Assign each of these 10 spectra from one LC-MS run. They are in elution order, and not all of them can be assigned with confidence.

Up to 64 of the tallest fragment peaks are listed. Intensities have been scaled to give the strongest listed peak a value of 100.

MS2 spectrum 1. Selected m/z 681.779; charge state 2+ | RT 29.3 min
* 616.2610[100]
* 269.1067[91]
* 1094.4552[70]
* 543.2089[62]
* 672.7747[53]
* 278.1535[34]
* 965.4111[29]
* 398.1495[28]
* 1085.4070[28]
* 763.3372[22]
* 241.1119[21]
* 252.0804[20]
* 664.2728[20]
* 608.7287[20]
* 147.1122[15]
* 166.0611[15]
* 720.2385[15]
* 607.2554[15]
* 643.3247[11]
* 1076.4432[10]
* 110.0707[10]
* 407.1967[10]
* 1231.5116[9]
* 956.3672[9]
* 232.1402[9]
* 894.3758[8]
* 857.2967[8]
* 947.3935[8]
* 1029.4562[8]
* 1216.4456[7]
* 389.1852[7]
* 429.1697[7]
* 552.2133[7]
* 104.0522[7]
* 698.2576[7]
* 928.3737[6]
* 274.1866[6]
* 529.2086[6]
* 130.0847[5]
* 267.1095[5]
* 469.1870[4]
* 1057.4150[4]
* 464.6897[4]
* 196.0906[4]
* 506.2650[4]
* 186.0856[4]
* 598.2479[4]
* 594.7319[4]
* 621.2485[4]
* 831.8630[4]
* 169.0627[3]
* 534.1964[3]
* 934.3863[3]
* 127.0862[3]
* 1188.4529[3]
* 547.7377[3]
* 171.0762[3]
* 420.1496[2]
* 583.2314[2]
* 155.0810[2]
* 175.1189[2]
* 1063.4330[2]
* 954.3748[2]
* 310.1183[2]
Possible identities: {"MHEANDHVEMK, carrying a sodium ion in place of a proton (+21.982 Da) at an undetermined site": 0.90}
Source protein: F-BAR domain-containing protein (HPBE_LOCUS9834, A0A3P7ZEG5)
Protein positions: 496-506
Peak identities: 104.05 (immonium M), 110.07 (immonium H), 130.08 (y_1-NH3), 147.11 (y_1), 186.09 (AN internal), 241.11 (a_2), 267.11 (HE internal), 269.11 (b_2), 278.15 (y_2), 389.19 (y_3-H2O), 398.15 (b_3), 407.20 (y_3), 420.15 (b_7-H2O++), 469.19 (b_4), 506.27 (y_4), 543.21 (b_9++), 583.23 (b_5), 607.26 (y_10-H2O++), 608.73 (b_10++), 616.26 (y_10++), 643.32 (y_5), 672.77 (precursor-H2O++), 720.24 (b_6), 857.30 (b_7), 894.38 (y_7), 928.37 (a_8), 947.39 (y_8-H2O), 956.37 (b_8), 965.41 (y_8), 1057.42 (a_9), 1076.44 (y_9-H2O), 1085.41 (b_9), 1094.46 (y_9), 1188.45 (a_10), 1216.45 (b_10), 1231.51 (y_10)

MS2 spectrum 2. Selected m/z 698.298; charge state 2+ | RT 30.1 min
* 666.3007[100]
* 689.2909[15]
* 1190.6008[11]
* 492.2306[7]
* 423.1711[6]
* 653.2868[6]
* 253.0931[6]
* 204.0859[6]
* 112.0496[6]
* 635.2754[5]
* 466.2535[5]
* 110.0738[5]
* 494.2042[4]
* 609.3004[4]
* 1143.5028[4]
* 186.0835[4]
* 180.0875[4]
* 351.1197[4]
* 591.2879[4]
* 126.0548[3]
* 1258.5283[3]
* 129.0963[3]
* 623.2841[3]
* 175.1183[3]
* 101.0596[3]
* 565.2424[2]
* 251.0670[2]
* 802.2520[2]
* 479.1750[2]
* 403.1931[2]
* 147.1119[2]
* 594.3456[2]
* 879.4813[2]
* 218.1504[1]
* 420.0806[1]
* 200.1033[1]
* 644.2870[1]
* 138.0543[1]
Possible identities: {"HDC[Methylthio]DDGIKPGHR": 0.95}
Monoisotopic mass: 1394.5820 Da
Bond coverage: 6 of 11
Source protein: Transthyretin-like family protein (HPBE_LOCUS14155, A0A3P8DR89)
Protein positions: 86-97
Peak identities: 110.07 (immonium H), 175.12 (y_1), 253.09 (b_2), 466.25 (y_4), 594.35 (y_5), 689.29 (precursor-H2O++), 802.25 (b_7), 879.48 (y_8), 1143.50 (y_10), 1258.53 (y_11)

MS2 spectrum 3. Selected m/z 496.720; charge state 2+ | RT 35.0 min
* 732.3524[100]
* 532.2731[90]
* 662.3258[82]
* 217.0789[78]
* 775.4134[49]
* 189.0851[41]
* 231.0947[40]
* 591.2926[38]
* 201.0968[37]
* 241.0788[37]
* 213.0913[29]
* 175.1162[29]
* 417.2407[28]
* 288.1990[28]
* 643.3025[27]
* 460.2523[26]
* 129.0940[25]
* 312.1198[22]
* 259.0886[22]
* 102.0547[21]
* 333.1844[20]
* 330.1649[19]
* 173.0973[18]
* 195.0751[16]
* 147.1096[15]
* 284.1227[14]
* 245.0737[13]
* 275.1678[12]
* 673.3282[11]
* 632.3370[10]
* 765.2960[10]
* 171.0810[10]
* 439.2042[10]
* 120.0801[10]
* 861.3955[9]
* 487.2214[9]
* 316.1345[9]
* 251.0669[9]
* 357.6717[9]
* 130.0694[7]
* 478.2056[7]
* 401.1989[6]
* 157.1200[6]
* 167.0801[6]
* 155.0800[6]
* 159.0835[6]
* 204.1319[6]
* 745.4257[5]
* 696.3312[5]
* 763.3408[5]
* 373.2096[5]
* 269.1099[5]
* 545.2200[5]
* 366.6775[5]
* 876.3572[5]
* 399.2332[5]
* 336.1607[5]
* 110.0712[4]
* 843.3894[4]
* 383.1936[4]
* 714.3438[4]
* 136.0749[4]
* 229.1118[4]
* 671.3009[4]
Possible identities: {"EEAEDELR at M+2": 0.90}
Monoisotopic mass: 989.4302 Da
Bond coverage: 6 of 7
Source protein: Glucose-6-phosphate isomerase (HPBE_LOCUS20202, A0A3P8AVX7)
Protein positions: 442-449
Peak identities: 102.05 (a_1), 175.12 (y_1), 231.09 (a_2), 241.08 (b_2-H2O), 259.09 (b_2), 288.20 (y_2), 312.12 (b_3-H2O), 357.67 (y_6-H2O++), 366.68 (y_6++), 399.23 (y_3-H2O), 417.24 (y_3), 532.27 (y_4), 643.30 (y_5-H2O), 714.34 (y_6-H2O), 732.35 (y_6), 843.39 (y_7-H2O), 861.40 (y_7)

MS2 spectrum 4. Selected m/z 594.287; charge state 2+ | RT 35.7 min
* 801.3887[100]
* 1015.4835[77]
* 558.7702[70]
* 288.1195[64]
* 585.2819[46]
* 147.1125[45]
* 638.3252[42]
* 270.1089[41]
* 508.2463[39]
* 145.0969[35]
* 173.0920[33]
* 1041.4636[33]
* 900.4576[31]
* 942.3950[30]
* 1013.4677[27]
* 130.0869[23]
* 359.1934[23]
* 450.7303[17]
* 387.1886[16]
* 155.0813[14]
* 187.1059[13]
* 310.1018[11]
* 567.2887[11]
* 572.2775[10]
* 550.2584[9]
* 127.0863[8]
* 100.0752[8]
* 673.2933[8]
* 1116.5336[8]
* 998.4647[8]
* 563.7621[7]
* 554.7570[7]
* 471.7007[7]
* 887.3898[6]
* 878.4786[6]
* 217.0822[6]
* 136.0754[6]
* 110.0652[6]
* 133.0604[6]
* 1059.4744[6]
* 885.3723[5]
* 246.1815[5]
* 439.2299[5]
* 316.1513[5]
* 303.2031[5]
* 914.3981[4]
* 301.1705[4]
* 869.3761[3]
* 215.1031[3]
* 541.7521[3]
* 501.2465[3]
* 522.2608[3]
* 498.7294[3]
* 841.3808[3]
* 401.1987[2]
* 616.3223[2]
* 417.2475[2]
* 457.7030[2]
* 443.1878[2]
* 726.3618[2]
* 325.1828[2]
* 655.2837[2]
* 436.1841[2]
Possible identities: not identified

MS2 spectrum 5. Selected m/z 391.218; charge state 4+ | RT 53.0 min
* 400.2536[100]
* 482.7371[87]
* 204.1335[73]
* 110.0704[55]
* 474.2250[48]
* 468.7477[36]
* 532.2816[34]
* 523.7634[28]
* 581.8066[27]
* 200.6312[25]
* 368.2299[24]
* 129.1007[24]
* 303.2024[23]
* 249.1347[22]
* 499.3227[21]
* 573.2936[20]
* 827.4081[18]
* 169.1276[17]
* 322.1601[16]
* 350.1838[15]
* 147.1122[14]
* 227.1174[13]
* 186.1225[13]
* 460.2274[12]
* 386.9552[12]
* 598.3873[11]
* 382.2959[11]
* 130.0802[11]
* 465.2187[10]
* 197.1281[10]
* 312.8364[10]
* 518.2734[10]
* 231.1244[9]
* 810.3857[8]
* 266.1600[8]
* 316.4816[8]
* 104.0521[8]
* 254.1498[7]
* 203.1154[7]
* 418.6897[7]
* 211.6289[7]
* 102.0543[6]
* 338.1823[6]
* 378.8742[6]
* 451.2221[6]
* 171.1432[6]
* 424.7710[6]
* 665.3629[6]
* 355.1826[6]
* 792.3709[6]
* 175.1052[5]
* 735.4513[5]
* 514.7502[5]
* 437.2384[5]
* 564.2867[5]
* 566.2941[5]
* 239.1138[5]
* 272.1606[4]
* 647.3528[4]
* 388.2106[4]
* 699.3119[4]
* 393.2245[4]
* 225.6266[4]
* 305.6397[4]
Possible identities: {"KHTMESLHVVPVGK": 0.75}
Peak identities: 102.05 (immonium E), 104.05 (immonium M), 110.07 (immonium H), 129.10 (y_1-H2O), 147.11 (y_1), 175.11 (b_3-H2O++), 186.12 (y_2-H2O), 197.13 (VP internal), 200.63 (y_4++), 204.13 (y_2), 239.11 (HT internal), 249.13 (b_2-NH3), 254.15 (PVG internal), 266.16 (b_2), 303.20 (y_3), 305.64 (b_5-NH3++), 322.16 (b_8+++), 338.18 (SLH internal), 350.18 (b_3-NH3), 355.18 (b_9+++), 368.23 (y_7++), 388.21 (b_10+++), 400.25 (y_4), 424.77 (y_8++), 474.23 (b_8-NH3++), 482.74 (b_8++), 499.32 (y_5), 523.76 (b_9-NH3++), 573.29 (b_10-NH3++), 581.81 (b_10++), 598.39 (y_6), 735.45 (y_7), 810.39 (b_7-NH3), 827.41 (b_7)

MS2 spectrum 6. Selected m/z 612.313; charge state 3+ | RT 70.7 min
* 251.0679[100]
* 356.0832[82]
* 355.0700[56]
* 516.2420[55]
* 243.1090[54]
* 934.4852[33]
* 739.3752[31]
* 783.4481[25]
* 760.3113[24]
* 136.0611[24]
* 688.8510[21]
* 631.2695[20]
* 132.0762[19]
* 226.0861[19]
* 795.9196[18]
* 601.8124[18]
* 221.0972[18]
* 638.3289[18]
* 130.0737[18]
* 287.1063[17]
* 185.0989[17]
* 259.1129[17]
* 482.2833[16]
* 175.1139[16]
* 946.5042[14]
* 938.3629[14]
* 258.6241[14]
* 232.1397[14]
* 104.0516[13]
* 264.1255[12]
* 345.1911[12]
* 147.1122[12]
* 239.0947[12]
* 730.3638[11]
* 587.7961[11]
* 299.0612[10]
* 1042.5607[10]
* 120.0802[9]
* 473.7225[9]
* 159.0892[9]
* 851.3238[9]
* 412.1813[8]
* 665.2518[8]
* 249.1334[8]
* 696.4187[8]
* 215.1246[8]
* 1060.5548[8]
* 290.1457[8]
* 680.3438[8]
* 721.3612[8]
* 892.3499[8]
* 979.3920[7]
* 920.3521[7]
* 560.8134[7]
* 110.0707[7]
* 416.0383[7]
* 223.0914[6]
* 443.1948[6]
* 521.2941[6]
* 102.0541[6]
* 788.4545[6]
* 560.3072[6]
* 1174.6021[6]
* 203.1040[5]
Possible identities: {"NQITTTNNYSTLHIGR at M+2": 0.99}
Monoisotopic mass: 1831.9177 Da
Bond coverage: 11 of 15
Source protein: Immunoglobulin I-set domain protein (HPBE_LOCUS6283, A0A3P8B708)
Protein positions: 3415-3430
Peak identities: 110.07 (immonium H), 226.09 (b_2-NH3), 232.14 (y_2), 243.11 (b_2), 482.28 (y_4), 587.80 (y_10++), 638.33 (y_11++), 680.34 (y_12-NH3++), 688.85 (y_12++), 696.42 (y_6), 730.36 (y_13-H2O++), 739.38 (y_13++), 783.45 (y_7), 795.92 (y_14++), 946.50 (y_8), 1042.56 (y_9-H2O), 1060.55 (y_9), 1174.60 (y_10)

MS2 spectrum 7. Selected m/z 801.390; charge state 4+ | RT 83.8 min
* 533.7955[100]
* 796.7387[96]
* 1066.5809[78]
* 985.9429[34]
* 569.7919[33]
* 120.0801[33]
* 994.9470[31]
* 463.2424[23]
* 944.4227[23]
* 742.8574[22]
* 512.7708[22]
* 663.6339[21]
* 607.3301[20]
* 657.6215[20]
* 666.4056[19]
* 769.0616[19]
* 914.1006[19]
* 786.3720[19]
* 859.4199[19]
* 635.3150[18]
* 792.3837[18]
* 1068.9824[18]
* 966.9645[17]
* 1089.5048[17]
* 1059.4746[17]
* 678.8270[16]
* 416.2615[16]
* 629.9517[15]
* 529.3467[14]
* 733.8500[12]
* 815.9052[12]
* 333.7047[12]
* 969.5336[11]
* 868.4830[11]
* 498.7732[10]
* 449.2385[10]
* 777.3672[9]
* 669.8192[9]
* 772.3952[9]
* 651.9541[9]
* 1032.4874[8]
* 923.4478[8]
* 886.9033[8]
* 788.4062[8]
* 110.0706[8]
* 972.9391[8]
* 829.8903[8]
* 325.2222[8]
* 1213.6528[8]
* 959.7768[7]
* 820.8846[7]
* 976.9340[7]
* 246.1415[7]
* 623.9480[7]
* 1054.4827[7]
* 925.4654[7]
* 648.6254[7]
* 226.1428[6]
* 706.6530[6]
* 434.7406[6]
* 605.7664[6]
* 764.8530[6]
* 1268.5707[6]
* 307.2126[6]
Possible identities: {"KPVHPNDHVNMSQSSNDTFPTAMHIAVAR at M+1": 0.99}
Monoisotopic mass: 3200.5244 Da
Bond coverage: 19 of 28
Source protein: fumarate hydratase (HPBE_LOCUS767, A0A183F3M4)
Protein positions: 143-171
Peak identities: 110.07 (immonium H), 120.08 (immonium F), 307.21 (b_3-H2O), 325.22 (b_3), 333.70 (y_6++), 416.26 (y_4), 434.74 (y_8++), 512.77 (b_9++), 529.35 (y_5), 533.80 (y_10++), 569.79 (b_10++), 607.33 (y_11++), 629.95 (b_17+++), 635.32 (b_11++), 663.63 (b_18+++), 666.41 (y_6), 669.82 (b_12-H2O++), 678.83 (b_12++), 733.85 (b_13-H2O++), 742.86 (b_13++), 772.40 (y_14++), 777.37 (b_14-H2O++), 786.37 (b_14++), 788.41 (b_7), 815.91 (y_15++), 820.88 (b_15-H2O++), 829.89 (b_15++), 859.42 (y_16++), 868.48 (y_8), 886.90 (b_16++), 923.45 (y_17++), 925.47 (b_8), 944.42 (b_17++), 959.78 (y_26+++), 966.96 (y_18++), 969.53 (y_9), 985.94 (b_18-H2O++), 994.95 (b_18++), 1032.49 (y_19++), 1059.47 (b_19-H2O++), 1066.58 (y_10), 1089.50 (y_20++), 1213.65 (y_11), 1268.57 (b_23++)

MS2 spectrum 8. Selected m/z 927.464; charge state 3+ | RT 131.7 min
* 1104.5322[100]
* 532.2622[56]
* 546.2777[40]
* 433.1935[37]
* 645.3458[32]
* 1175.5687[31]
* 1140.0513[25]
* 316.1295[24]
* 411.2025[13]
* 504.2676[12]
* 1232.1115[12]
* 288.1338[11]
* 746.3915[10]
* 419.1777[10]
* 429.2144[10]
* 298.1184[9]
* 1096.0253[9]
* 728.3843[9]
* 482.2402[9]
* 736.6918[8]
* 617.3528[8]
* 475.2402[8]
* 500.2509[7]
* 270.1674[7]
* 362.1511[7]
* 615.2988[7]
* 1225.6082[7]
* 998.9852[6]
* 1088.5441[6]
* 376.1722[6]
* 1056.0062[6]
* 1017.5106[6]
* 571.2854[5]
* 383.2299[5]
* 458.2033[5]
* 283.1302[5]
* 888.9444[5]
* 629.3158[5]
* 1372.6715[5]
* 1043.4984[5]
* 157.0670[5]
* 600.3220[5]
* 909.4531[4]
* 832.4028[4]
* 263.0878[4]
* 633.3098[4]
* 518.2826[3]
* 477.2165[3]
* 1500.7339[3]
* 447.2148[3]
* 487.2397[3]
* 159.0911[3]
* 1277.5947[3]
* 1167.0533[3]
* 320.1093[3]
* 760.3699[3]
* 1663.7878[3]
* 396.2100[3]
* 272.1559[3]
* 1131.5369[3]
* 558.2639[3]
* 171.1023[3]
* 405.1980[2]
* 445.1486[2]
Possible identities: {"EWIAAPNGYLYQFHAGEQSWLAAR at M+2": 0.90}
Monoisotopic mass: 2777.3350 Da
Bond coverage: 13 of 23
Source protein: C-type lectin domain-containing protein (HPBE_LOCUS14505, A0A3P7ZD72)
Protein positions: 125-148
Peak identities: 159.09 (immonium W), 288.13 (a_2), 298.12 (b_2-H2O), 316.13 (b_2), 411.20 (b_3-H2O), 429.21 (b_3), 482.24 (b_4-H2O), 500.25 (b_4), 571.29 (b_5), 832.40 (y_14++), 888.94 (y_15++), 998.99 (y_17++), 1017.51 (y_9), 1056.01 (y_18++), 1088.54 (y_10), 1096.03 (y_19-NH3++), 1104.53 (y_19++), 1131.54 (y_20-NH3++), 1140.05 (y_20++), 1167.05 (y_21-NH3++), 1175.57 (y_21++), 1225.61 (y_11), 1232.11 (y_22++), 1372.67 (y_12), 1500.73 (y_13), 1663.79 (y_14)

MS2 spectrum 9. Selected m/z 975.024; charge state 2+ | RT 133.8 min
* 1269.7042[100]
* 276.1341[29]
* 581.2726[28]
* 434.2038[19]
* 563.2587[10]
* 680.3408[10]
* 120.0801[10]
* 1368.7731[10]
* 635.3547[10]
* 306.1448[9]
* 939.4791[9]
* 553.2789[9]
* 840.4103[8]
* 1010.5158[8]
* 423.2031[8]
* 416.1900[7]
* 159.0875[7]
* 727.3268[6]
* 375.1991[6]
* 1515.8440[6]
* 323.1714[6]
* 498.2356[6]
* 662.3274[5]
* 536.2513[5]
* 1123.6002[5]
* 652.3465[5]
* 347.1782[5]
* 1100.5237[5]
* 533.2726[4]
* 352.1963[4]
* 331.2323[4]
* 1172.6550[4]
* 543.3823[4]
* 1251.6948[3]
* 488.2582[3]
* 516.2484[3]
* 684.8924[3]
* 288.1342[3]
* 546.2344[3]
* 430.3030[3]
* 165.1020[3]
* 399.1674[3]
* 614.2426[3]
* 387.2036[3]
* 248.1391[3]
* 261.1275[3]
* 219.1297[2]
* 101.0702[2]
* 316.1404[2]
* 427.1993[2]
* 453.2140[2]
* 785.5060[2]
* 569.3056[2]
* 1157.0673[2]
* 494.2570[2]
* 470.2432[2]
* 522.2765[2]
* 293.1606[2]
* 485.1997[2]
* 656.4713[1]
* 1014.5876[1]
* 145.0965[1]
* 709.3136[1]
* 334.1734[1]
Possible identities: {"SAFQFVPGTNDEIIVALK": 0.99}
Monoisotopic mass: 1948.0306 Da
Bond coverage: 10 of 17
Source protein: Apyrase-2 (apy-2, G4WZX8)
Protein positions: 296-313
Peak identities: 101.07 (immonium Q), 120.08 (immonium F), 248.14 (FQ-CO internal), 276.13 (FQ internal), 288.13 (b_3-H2O), 306.14 (b_3), 331.23 (y_3), 416.19 (b_4-H2O), 423.20 (FQF internal), 430.30 (y_4), 434.20 (b_4), 485.20 (PGTND internal), 543.38 (y_5), 553.28 (a_5), 563.26 (b_5-H2O), 581.27 (b_5), 614.24 (PGTNDE internal), 635.35 (y_12++), 652.35 (a_6), 656.47 (y_6), 662.33 (b_6-H2O), 680.34 (b_6), 684.89 (y_13++), 1014.59 (y_9), 1172.66 (y_11), 1251.69 (y_12-H2O), 1269.70 (y_12), 1368.77 (y_13), 1515.84 (y_14)

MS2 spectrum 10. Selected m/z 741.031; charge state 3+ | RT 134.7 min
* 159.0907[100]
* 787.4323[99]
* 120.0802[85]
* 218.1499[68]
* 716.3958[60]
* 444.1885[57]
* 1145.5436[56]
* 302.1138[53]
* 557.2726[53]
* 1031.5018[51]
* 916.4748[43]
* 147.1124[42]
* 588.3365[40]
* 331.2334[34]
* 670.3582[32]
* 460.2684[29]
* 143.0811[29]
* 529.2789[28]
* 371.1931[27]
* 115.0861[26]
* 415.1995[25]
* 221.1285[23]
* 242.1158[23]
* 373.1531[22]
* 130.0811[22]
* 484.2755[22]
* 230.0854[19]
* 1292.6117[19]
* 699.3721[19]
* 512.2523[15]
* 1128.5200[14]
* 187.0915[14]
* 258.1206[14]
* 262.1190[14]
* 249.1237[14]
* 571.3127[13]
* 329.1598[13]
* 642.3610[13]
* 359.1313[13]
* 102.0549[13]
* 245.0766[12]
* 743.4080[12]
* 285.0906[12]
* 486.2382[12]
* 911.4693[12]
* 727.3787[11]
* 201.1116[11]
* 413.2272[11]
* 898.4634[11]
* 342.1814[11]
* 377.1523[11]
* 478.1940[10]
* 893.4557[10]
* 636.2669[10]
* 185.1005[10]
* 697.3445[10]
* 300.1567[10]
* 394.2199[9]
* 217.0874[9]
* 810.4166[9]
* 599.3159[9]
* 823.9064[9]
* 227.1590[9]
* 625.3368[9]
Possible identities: {"AAWDLLGTTFNDEAQQQ[Deamidated]LAK": 0.95}
Monoisotopic mass: 2220.0699 Da
Bond coverage: 16 of 19
Source protein: GLOBIN domain-containing protein (HPBE_LOCUS21819, A0A183GH14)
Protein positions: 154-173
Peak identities: 102.05 (immonium E), 115.09 (a_2), 120.08 (immonium F), 143.08 (b_2), 147.11 (y_1), 159.09 (immonium W), 218.15 (y_2), 221.13 (TF-CO internal), 245.08 (DE internal), 249.12 (TF internal), 262.12 (FN internal), 302.11 (WD internal), 329.16 (b_3), 331.23 (y_3), 371.19 (QQ[Deamidated]L internal), 373.15 (AWD internal), 394.22 (y_7++), 415.20 (WDL internal), 444.19 (b_4), 478.19 (TFND internal), 486.24 (AWDL internal), 529.28 (a_5), 557.27 (b_5), 571.31 (y_5-NH3), 588.34 (y_5), 642.36 (a_6), 670.36 (b_6), 699.37 (y_6-NH3), 716.40 (y_6), 727.38 (b_7), 787.43 (y_7), 810.42 (b_8-H2O), 823.91 (y_15-H2O++), 898.46 (y_8-H2O), 911.47 (b_9-H2O), 916.47 (y_8), 1031.50 (y_9), 1128.52 (y_10-NH3), 1145.54 (y_10), 1292.61 (y_11)

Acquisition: Taxonomy: Heligmosomoides polygyrus bakeri. L4 larvae collected 6 days post infection, cultured in vitro by sex; excretory-secretory proteins trypsin digested; LC-MS/MS on LTQ Orbitrap Elite (HCD); Mascot search against NCBInr Nematoda. Conditions of this sample: material: excretory-secretory products; time: L4 stage (6 days post infection). The sample was digested using trypsin. The mass spectrometer was LTQ Orbitrap Elite.